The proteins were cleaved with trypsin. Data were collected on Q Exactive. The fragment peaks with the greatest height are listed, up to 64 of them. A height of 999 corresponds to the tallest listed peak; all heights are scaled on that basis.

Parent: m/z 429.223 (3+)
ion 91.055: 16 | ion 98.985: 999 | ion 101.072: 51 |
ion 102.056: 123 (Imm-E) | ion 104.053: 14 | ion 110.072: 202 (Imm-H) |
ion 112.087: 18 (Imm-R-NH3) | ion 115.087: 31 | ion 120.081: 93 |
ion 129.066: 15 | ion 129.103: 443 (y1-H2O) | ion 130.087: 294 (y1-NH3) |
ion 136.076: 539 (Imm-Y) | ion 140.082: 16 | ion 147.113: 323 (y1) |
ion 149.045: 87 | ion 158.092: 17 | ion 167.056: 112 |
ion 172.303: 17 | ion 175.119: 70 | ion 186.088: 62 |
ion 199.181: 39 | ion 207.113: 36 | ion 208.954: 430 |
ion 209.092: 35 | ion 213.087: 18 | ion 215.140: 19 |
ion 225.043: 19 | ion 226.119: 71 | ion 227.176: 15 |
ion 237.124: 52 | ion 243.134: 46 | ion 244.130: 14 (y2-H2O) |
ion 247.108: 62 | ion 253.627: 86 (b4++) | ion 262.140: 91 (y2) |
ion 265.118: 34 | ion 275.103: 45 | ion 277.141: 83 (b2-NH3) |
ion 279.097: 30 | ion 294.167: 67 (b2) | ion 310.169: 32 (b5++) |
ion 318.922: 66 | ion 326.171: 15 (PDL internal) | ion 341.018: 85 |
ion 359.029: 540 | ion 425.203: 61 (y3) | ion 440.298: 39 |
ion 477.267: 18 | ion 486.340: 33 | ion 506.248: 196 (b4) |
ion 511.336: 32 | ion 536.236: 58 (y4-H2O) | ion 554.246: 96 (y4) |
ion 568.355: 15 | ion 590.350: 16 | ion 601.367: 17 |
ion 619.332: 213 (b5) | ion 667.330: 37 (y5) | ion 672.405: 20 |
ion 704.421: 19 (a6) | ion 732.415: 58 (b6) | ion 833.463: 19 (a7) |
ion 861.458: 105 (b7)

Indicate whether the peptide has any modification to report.
No.

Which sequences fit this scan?
HRPDLIEYDK
Confidence: very high, 99%
Another precursor seems to contribute: RLVAAGQLTQTK (3+), giving b4 440.30, y4 477.27, b5 511.34, b6 568.36, y5 590.35